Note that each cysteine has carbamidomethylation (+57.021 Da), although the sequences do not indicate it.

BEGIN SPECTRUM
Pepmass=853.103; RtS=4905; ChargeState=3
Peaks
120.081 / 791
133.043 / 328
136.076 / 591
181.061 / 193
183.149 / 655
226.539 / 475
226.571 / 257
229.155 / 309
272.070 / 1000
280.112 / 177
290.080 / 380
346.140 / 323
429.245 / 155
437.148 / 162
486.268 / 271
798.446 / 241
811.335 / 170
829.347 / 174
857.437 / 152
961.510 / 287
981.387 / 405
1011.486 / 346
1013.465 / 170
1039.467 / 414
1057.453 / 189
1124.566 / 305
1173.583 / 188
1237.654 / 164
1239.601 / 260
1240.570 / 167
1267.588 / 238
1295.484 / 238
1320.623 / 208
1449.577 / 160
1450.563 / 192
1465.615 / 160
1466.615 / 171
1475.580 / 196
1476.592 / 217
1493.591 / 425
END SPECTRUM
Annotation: y_5 (429.245) | y_9 (857.437) | y_12 (1173.583) | b_4 (486.268) | b_7 (798.446) | b_8 (961.510) | b_9 (1124.566) | b_10 (1237.654) | F immonium (120.081) | Y immonium (136.076)
Peptide matches:
  IRTDAQIYYIFSTQEEIGGPGAK: 90%
Modified residues: none
Calculated monoisotopic mass: 2556.2860 Da
Matched intensity: 26%
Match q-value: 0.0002
Protein match: M42 family peptidase (CBS1_04255, A0ABX5QRF8)
Neutral mass: 2556.287 Da
Stretches of unproven order: I1-D4, A5-I7, S12-Q14, E15-G18, G19-K23

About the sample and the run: The sample is from Fervidobacterium changbaicum. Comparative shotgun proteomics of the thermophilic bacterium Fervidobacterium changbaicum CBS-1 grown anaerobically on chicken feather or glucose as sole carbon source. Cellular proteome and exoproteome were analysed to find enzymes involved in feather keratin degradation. enzyme=trypsin. Acquisition was done on Orbitrap Exploris 480.